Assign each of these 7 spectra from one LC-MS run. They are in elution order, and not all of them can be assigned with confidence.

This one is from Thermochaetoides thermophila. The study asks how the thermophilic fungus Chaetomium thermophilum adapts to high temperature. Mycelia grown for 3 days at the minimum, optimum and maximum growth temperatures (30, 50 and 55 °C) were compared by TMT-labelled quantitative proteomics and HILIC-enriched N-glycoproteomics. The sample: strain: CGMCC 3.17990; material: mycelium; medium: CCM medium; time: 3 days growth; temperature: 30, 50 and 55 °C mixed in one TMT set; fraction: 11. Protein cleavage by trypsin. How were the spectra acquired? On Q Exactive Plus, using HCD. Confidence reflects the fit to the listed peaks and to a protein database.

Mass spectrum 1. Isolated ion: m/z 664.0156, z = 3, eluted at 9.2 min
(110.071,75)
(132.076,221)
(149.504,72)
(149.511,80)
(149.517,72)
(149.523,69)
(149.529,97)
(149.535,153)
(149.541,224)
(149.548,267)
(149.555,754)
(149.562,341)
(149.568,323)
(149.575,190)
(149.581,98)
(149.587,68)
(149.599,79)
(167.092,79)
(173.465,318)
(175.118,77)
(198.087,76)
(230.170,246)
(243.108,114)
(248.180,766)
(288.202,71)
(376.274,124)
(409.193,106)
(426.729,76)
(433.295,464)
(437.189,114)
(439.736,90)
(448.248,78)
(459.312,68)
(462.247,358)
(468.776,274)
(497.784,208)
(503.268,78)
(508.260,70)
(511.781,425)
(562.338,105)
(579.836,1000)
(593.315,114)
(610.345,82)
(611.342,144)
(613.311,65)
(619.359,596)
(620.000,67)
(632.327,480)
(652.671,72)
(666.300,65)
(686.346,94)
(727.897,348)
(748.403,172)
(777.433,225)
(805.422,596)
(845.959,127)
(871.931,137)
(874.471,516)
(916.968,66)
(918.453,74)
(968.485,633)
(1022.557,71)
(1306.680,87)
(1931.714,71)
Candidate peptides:
- [TMT6plex]-GQGH[Carbamidomethyl]VSAVYGEGEGK[TMT6plex] - 0.70
Labelled peaks:
(110.071,75) [H immonium]
(132.076,221) [?]
(149.504,72) [?]
(149.511,80) [?]
(149.517,72) [?]
(149.523,69) [?]
(149.529,97) [?]
(149.535,153) [?]
(149.541,224) [?]
(149.548,267) [?]
(149.555,754) [?]
(149.562,341) [?]
(149.568,323) [?]
(149.575,190) [?]
(149.581,98) [?]
(149.587,68) [?]
(149.599,79) [?]
(167.092,79) [?]
(173.465,318) [?]
(175.118,77) [?]
(198.087,76) [?]
(230.170,246) [whole tag]
(243.108,114) [?]
(248.180,766) [?]
(288.202,71) [?]
(376.274,124) [y1]
(409.193,106) [?]
(426.729,76) [b6 2+]
(433.295,464) [y2]
(437.189,114) [?]
(439.736,90) [?]
(448.248,78) [?]
(459.312,68) [?]
(462.247,358) [b7 2+]
(468.776,274) [?]
(497.784,208) [?]
(503.268,78) [b8-NH3 2+]
(508.260,70) [?]
(511.781,425) [b8 2+]
(562.338,105) [y3]
(579.836,1000) [?]
(593.315,114) [b9 2+]
(610.345,82) [?]
(611.342,144) [?]
(613.311,65) [y10 2+]
(619.359,596) [y4]
(620.000,67) [?]
(632.327,480) [?]
(652.671,72) [?]
(666.300,65) [?]
(686.346,94) [b11 2+]
(727.897,348) [?]
(748.403,172) [y5]
(777.433,225) [?]
(805.422,596) [y6]
(845.959,127) [?]
(871.931,137) [?]
(874.471,516) [?]
(916.968,66) [?]
(918.453,74) [?]
(968.485,633) [y7]
(1022.557,71) [b8]
(1306.680,87) [y11-H2O]
(1931.714,71) [?]

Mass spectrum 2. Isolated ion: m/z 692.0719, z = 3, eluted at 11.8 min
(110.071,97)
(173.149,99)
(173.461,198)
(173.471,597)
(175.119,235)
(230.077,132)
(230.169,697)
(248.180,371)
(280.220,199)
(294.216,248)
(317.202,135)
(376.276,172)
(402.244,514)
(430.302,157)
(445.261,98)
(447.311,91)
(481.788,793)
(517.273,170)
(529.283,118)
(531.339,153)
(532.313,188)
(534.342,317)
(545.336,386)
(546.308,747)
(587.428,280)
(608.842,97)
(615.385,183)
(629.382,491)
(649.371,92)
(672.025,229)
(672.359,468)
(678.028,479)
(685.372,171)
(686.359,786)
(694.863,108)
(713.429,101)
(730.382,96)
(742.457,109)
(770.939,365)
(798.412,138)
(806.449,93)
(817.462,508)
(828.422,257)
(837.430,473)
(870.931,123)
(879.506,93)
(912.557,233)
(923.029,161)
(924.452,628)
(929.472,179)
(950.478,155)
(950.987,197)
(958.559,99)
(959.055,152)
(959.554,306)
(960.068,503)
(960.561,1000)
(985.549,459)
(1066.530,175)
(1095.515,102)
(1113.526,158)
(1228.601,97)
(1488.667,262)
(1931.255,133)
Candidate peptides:
- [TMT6plex]-SQLSSK[TMT6plex]PAPADSAK[TMT6plex] - 0.99
Mods: a TMT 6/10/11-plex tag on the N-terminus, a TMT 6/10/11-plex tag on K6 and a TMT 6/10/11-plex tag on K14 | Share of listed intensity explained: 23% | Source protein: Uncharacterized protein (CTHT_0034390, G0S669) | Peptide ends: one end was not made by the enzyme | Residues the ladder does not order: L3-K6, P7-A8, P9-A10
Labelled peaks:
(110.071,97) [?]
(173.149,99) [?]
(173.461,198) [?]
(173.471,597) [?]
(175.119,235) [?]
(230.077,132) [?]
(230.169,697) [whole tag]
(248.180,371) [?]
(280.220,199) [?]
(294.216,248) [?]
(317.202,135) [b1]
(376.276,172) [y1]
(402.244,514) [?]
(430.302,157) [?]
(445.261,98) [b2]
(447.311,91) [y2]
(481.788,793) [?]
(517.273,170) [?]
(529.283,118) [?]
(531.339,153) [?]
(532.313,188) [?]
(534.342,317) [y3]
(545.336,386) [b6 2+]
(546.308,747) [?]
(587.428,280) [?]
(608.842,97) [?]
(615.385,183) [?]
(629.382,491) [b8 2+]
(649.371,92) [y4]
(672.025,229) [?]
(672.359,468) [?]
(678.028,479) [?]
(685.372,171) [?]
(686.359,786) [?]
(694.863,108) [?]
(713.429,101) [b10 2+]
(730.382,96) [?]
(742.457,109) [?]
(770.939,365) [b11 2+]
(798.412,138) [?]
(806.449,93) [?]
(817.462,508) [y6]
(828.422,257) [?]
(837.430,473) [?]
(870.931,123) [?]
(879.506,93) [y13 2+]
(912.557,233) [?]
(923.029,161) [?]
(924.452,628) [?]
(929.472,179) [?]
(950.478,155) [?]
(950.987,197) [?]
(958.559,99) [?]
(959.055,152) [?]
(959.554,306) [?]
(960.068,503) [?]
(960.561,1000) [?]
(985.549,459) [y8]
(1066.530,175) [?]
(1095.515,102) [?]
(1113.526,158) [?]
(1228.601,97) [?]
(1488.667,262) [?]
(1931.255,133) [?]

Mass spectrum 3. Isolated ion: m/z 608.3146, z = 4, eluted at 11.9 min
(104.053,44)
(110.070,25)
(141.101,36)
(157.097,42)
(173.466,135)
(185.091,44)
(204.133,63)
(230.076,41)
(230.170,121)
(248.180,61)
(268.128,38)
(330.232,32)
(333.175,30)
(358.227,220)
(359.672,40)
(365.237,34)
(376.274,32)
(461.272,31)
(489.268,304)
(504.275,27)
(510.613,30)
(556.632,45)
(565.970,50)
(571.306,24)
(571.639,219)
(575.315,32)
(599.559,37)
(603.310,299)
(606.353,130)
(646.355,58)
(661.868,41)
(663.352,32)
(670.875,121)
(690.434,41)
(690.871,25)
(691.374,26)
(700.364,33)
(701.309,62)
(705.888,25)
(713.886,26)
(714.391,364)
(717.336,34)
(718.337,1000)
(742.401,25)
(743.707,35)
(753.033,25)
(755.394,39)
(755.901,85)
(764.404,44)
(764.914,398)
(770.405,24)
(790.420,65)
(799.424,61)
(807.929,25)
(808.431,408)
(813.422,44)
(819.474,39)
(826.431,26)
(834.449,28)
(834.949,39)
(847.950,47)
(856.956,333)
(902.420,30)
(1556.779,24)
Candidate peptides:
- [TMT6plex]-GAMNDPSTSEYEK[TMT6plex]E[Carbamidomethyl]K[TMT6plex] - 0.40
- [TMT6plex]-GAMNDPSTSEYE[Carbamidomethyl]K[TMT6plex]EK[TMT6plex] - 0.30
The peaks do not settle the modification site.
Labelled peaks, assuming the first:
(104.053,44) [M immonium]
(110.070,25) [?]
(141.101,36) [?]
(157.097,42) [int PS-CO]
(173.466,135) [?]
(185.091,44) [int PS]
(204.133,63) [?]
(230.076,41) [int ND]
(230.170,121) [whole tag]
(248.180,61) [?]
(268.128,38) [?]
(330.232,32) [a2]
(333.175,30) [?]
(358.227,220) [b2]
(359.672,40) [?]
(365.237,34) [?]
(376.274,32) [y1]
(461.272,31) [a3]
(489.268,304) [b3]
(504.275,27) [?]
(510.613,30) [?]
(556.632,45) [?]
(565.970,50) [?]
(571.306,24) [?]
(571.639,219) [y10 3+]
(575.315,32) [a4]
(599.559,37) [?]
(603.310,299) [b4]
(606.353,130) [y5 2+]
(646.355,58) [?]
(661.868,41) [y6-H2O 2+]
(663.352,32) [?]
(670.875,121) [y6 2+]
(690.434,41) [?]
(690.871,25) [?]
(691.374,26) [?]
(700.364,33) [?]
(701.309,62) [b5-NH3]
(705.888,25) [?]
(713.886,26) [?]
(714.391,364) [y7 2+]
(717.336,34) [?]
(718.337,1000) [b5]
(742.401,25) [?]
(743.707,35) [?]
(753.033,25) [?]
(755.394,39) [?]
(755.901,85) [?]
(764.404,44) [?]
(764.914,398) [y8 2+]
(770.405,24) [?]
(790.420,65) [?]
(799.424,61) [y9-H2O 2+]
(807.929,25) [?]
(808.431,408) [y9 2+]
(813.422,44) [?]
(819.474,39) [?]
(826.431,26) [?]
(834.449,28) [?]
(834.949,39) [?]
(847.950,47) [y10-H2O 2+]
(856.956,333) [y10 2+]
(902.420,30) [b7]
(1556.779,24) [?]

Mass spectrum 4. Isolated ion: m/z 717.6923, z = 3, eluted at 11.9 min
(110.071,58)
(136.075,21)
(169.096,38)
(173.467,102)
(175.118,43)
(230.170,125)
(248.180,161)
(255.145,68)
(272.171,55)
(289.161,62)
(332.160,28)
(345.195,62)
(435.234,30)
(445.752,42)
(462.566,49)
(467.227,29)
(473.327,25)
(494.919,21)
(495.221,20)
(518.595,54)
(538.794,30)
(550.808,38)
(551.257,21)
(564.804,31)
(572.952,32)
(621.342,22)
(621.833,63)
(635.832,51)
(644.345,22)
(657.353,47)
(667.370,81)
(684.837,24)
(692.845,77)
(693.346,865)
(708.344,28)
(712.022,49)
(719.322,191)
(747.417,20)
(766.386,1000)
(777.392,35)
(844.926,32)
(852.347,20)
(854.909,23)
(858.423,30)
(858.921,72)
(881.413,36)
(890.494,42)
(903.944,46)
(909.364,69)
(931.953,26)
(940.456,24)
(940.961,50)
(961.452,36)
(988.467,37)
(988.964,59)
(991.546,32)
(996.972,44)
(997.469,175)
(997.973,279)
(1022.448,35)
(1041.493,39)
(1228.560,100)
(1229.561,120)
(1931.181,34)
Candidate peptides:
- [TMT6plex]-DVC[Carbamidomethyl]DK[TMT6plex]H[Carbamidomethyl]DPAYYPR - 0.90
Mods: a TMT 6/10/11-plex tag on the N-terminus, carbamidomethylation on C3, a TMT 6/10/11-plex tag on K5 and carbamidomethylation on H6 | Share of listed intensity explained: 59% | Source protein: coproporphyrinogen oxidase (CTHT_0005000, G0RY10) | Residues the ladder does not order: V2-D4, P8-A9
Labelled peaks:
(110.071,58) [H immonium]
(136.075,21) [Y immonium]
(169.096,38) [int PA]
(173.467,102) [?]
(175.118,43) [y1]
(230.170,125) [whole tag]
(248.180,161) [?]
(255.145,68) [y2-NH3]
(272.171,55) [y2]
(289.161,62) [?]
(332.160,28) [int PAY]
(345.195,62) [b1]
(435.234,30) [y3]
(445.752,42) [?]
(462.566,49) [?]
(467.227,29) [?]
(473.327,25) [?]
(494.919,21) [?]
(495.221,20) [int PAYY]
(518.595,54) [?]
(538.794,30) [b5 2+]
(550.808,38) [?]
(551.257,21) [?]
(564.804,31) [?]
(572.952,32) [?]
(621.342,22) [?]
(621.833,63) [?]
(635.832,51) [b6 2+]
(644.345,22) [?]
(657.353,47) [?]
(667.370,81) [int DK[TMT6plex]H[Carbamidomethyl]]
(684.837,24) [b7-NH3 2+]
(692.845,77) [?]
(693.346,865) [b7 2+]
(708.344,28) [?]
(712.022,49) [p-NH3 3+]
(719.322,191) [b4]
(747.417,20) [?]
(766.386,1000) [y6]
(777.392,35) [b9 2+]
(844.926,32) [?]
(852.347,20) [?]
(854.909,23) [?]
(858.423,30) [?]
(858.921,72) [b10 2+]
(881.413,36) [y7]
(890.494,42) [?]
(903.944,46) [y12 2+]
(909.364,69) [?]
(931.953,26) [?]
(940.456,24) [b11 2+]
(940.961,50) [b11 2+ M+1]
(961.452,36) [?]
(988.467,37) [?]
(988.964,59) [?]
(991.546,32) [?]
(996.972,44) [?]
(997.469,175) [?]
(997.973,279) [?]
(1022.448,35) [?]
(1041.493,39) [?]
(1228.560,100) [?]
(1229.561,120) [?]
(1931.181,34) [?]

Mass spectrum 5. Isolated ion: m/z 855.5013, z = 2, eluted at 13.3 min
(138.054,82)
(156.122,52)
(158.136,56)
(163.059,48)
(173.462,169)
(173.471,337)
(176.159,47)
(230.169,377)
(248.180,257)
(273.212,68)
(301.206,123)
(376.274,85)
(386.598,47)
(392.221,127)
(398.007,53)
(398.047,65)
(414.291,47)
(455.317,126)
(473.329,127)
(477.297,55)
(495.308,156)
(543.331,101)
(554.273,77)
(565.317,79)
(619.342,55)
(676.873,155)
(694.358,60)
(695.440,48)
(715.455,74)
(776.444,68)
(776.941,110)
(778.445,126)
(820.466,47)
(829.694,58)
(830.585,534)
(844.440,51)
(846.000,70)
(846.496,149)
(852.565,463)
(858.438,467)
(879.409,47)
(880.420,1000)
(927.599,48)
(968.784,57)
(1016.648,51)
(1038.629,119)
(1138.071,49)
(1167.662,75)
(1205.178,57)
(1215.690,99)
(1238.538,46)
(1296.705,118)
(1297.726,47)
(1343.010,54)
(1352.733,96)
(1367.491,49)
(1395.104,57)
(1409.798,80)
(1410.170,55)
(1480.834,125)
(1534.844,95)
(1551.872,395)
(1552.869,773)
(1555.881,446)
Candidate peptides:
- [TMT6plex]-ALEEADK[TMT6plex]PK[TMT6plex], carrying a sodium ion in place of a proton (+21.982 Da) at an undetermined site - 0.90
Source protein: Calnexin-like protein (CTHT_0053590, G0SBH4)
Labelled peaks:
(138.054,82) [?]
(156.122,52) [?]
(158.136,56) [?]
(163.059,48) [?]
(173.462,169) [?]
(173.471,337) [?]
(176.159,47) [?]
(230.169,377) [whole tag]
(248.180,257) [?]
(273.212,68) [a1]
(301.206,123) [b1]
(376.274,85) [y1]
(386.598,47) [?]
(392.221,127) [?]
(398.007,53) [?]
(398.047,65) [?]
(414.291,47) [b2]
(455.317,126) [y2-H2O]
(473.329,127) [y2]
(477.297,55) [?]
(495.308,156) [?]
(543.331,101) [b3]
(554.273,77) [?]
(565.317,79) [?]
(619.342,55) [b7 2+]
(676.873,155) [?]
(694.358,60) [b4]
(695.440,48) [?]
(715.455,74) [?]
(776.444,68) [?]
(776.941,110) [?]
(778.445,126) [?]
(820.466,47) [?]
(829.694,58) [?]
(830.585,534) [y3]
(844.440,51) [?]
(846.000,70) [?]
(846.496,149) [p-H2O 2+]
(852.565,463) [?]
(858.438,467) [?]
(879.409,47) [?]
(880.420,1000) [b6]
(927.599,48) [y4-H2O]
(968.784,57) [?]
(1016.648,51) [y5]
(1038.629,119) [?]
(1138.071,49) [?]
(1167.662,75) [y6]
(1205.178,57) [?]
(1215.690,99) [?]
(1238.538,46) [?]
(1296.705,118) [y7]
(1297.726,47) [?]
(1343.010,54) [?]
(1352.733,96) [?]
(1367.491,49) [?]
(1395.104,57) [?]
(1409.798,80) [y8]
(1410.170,55) [?]
(1480.834,125) [?]
(1534.844,95) [?]
(1551.872,395) [?]
(1552.869,773) [?]
(1555.881,446) [?]

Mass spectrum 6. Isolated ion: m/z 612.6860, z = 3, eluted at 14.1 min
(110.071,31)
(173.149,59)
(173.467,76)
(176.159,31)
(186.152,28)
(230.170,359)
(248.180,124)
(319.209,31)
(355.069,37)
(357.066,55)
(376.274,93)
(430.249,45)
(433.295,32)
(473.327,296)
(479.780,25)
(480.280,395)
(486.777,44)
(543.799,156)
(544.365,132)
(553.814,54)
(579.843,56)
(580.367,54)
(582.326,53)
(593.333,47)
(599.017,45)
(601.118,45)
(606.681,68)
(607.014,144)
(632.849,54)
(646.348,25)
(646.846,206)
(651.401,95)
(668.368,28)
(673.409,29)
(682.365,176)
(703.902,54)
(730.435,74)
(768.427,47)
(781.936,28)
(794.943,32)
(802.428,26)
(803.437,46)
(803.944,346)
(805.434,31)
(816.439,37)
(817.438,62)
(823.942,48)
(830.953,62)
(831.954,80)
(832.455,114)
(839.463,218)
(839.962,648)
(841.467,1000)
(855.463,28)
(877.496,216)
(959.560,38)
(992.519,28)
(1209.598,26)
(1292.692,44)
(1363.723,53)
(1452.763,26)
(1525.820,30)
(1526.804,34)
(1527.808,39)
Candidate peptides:
- [TMT6plex]-AEK[TMT6plex]D[Carbamidomethyl]FGEAPK[TMT6plex] - 0.70
Labelled peaks:
(110.071,31) [?]
(173.149,59) [?]
(173.467,76) [?]
(176.159,31) [?]
(186.152,28) [?]
(230.170,359) [whole tag]
(248.180,124) [?]
(319.209,31) [?]
(355.069,37) [?]
(357.066,55) [?]
(376.274,93) [y1]
(430.249,45) [b2]
(433.295,32) [?]
(473.327,296) [y2]
(479.780,25) [?]
(480.280,395) [b4 2+]
(486.777,44) [?]
(543.799,156) [?]
(544.365,132) [y3]
(553.814,54) [b5 2+]
(579.843,56) [?]
(580.367,54) [?]
(582.326,53) [b6 2+]
(593.333,47) [?]
(599.017,45) [?]
(601.118,45) [?]
(606.681,68) [p-H2O 3+]
(607.014,144) [p-NH3 3+]
(632.849,54) [?]
(646.348,25) [?]
(646.846,206) [b7 2+]
(651.401,95) [?]
(668.368,28) [?]
(673.409,29) [y4]
(682.365,176) [b8 2+]
(703.902,54) [y8 2+]
(730.435,74) [y5]
(768.427,47) [y9 2+]
(781.936,28) [?]
(794.943,32) [?]
(802.428,26) [?]
(803.437,46) [?]
(803.944,346) [?]
(805.434,31) [?]
(816.439,37) [?]
(817.438,62) [?]
(823.942,48) [?]
(830.953,62) [?]
(831.954,80) [?]
(832.455,114) [?]
(839.463,218) [?]
(839.962,648) [?]
(841.467,1000) [?]
(855.463,28) [?]
(877.496,216) [y6]
(959.560,38) [b4]
(992.519,28) [?]
(1209.598,26) [?]
(1292.692,44) [b7]
(1363.723,53) [b8]
(1452.763,26) [?]
(1525.820,30) [?]
(1526.804,34) [?]
(1527.808,39) [?]

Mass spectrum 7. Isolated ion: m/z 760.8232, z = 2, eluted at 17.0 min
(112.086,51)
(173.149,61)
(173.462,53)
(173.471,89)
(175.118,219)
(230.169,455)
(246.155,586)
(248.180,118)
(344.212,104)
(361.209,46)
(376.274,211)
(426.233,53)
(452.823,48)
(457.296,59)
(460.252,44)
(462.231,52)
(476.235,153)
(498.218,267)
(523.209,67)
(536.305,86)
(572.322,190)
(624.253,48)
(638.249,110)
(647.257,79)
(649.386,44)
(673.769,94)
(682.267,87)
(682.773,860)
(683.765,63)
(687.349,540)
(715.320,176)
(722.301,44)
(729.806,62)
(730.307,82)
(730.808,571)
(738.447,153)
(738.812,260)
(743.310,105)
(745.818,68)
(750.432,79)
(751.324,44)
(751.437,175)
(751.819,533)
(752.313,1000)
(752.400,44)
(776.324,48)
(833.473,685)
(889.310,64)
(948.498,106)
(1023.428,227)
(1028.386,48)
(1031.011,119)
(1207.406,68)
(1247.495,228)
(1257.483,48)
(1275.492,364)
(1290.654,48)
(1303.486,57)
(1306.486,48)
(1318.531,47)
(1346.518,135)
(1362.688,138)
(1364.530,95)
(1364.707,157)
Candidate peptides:
- [TMT6plex]-MDTC[Carbamidomethyl]NWSEAR and a sodium ion in place of a proton (+21.982 Da), position not fixed by the fragments - 0.90
Source protein: Elongation factor 1-alpha (CTHT_0012210, G0S136)
Labelled peaks:
(112.086,51) [R-NH3 immonium]
(173.149,61) [?]
(173.462,53) [?]
(173.471,89) [?]
(175.118,219) [y1]
(230.169,455) [whole tag]
(246.155,586) [y2]
(248.180,118) [?]
(344.212,104) [?]
(361.209,46) [b1]
(376.274,211) [?]
(426.233,53) [?]
(452.823,48) [?]
(457.296,59) [?]
(460.252,44) [?]
(462.231,52) [y4]
(476.235,153) [?]
(498.218,267) [b2]
(523.209,67) [?]
(536.305,86) [?]
(572.322,190) [?]
(624.253,48) [?]
(638.249,110) [?]
(647.257,79) [?]
(649.386,44) [?]
(673.769,94) [?]
(682.267,87) [?]
(682.773,860) [?]
(683.765,63) [?]
(687.349,540) [?]
(715.320,176) [?]
(722.301,44) [?]
(729.806,62) [?]
(730.307,82) [?]
(730.808,571) [?]
(738.447,153) [?]
(738.812,260) [?]
(743.310,105) [?]
(745.818,68) [?]
(750.432,79) [?]
(751.324,44) [?]
(751.437,175) [?]
(751.819,533) [p-H2O 2+]
(752.313,1000) [p-NH3 2+]
(752.400,44) [?]
(776.324,48) [?]
(833.473,685) [?]
(889.310,64) [?]
(948.498,106) [?]
(1023.428,227) [y8]
(1028.386,48) [?]
(1031.011,119) [?]
(1207.406,68) [?]
(1247.495,228) [a8]
(1257.483,48) [b8-H2O]
(1275.492,364) [b8]
(1290.654,48) [?]
(1303.486,57) [?]
(1306.486,48) [?]
(1318.531,47) [a9]
(1346.518,135) [b9]
(1362.688,138) [?]
(1364.530,95) [?]
(1364.707,157) [?]